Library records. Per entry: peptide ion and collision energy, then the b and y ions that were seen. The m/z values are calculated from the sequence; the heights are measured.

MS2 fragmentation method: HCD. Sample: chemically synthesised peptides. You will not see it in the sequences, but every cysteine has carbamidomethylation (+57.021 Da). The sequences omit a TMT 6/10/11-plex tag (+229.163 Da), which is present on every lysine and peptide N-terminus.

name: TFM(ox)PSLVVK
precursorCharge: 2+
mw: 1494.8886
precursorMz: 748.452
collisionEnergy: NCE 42
mz_array: [376.276, 331.218, 478.286, 475.344, 871.581, 574.413, 687.497, 625.322, 774.529, 809.406, 922.491, 1021.559]
intensity_array: [1000, 980, 700, 580, 320, 250, 120, 80, 60, 20, 20, 10]
annotation: ["y1", "b1", "b2", "y2", "y6", "y3", "y4", "b3", "y5", "b5", "b6", "b7"]

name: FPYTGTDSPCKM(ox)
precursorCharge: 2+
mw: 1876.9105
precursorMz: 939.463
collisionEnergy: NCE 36
mz_array: [377.239, 1011.498, 637.355, 474.291, 738.402, 780.395, 867.427, 856.940, 1098.531, 166.053, 523.311, 795.424, 896.472, 982.453, 1140.523, 1241.570, 1501.686]
intensity_array: [1000, 150, 80, 60, 60, 60, 60, 40, 40, 20, 20, 20, 20, 10, 10, 10, 10]
annotation: ["b1", "b7", "b3", "b2", "b4", "y4", "y5", "b11 2+", "b8", "y1", "y2", "b5", "b6", "y6", "y8", "y9", "y11"]

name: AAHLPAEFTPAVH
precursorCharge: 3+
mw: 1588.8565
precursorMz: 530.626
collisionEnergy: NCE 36
mz_array: [509.303, 156.077, 372.244, 423.235, 255.155, 622.387, 460.264, 311.697, 301.207, 484.745, 524.283, 871.431, 395.742, 800.394, 533.798, 360.224, 671.351, 968.484, 326.182, 584.322, 632.848, 645.336, 919.520]
intensity_array: [1000, 570, 440, 340, 320, 320, 110, 90, 70, 70, 70, 70, 60, 60, 50, 40, 40, 40, 20, 20, 20, 10, 10]
annotation: ["b3", "y1", "b2", "y4", "b3 2+", "b4", "b7 2+", "b4 2+", "b1", "y9 2+", "y5", "y8", "b6 2+", "y7", "b8 2+", "b5 2+", "y6", "y9", "y3", "b9 2+", "b10 2+", "y12 2+", "b7"]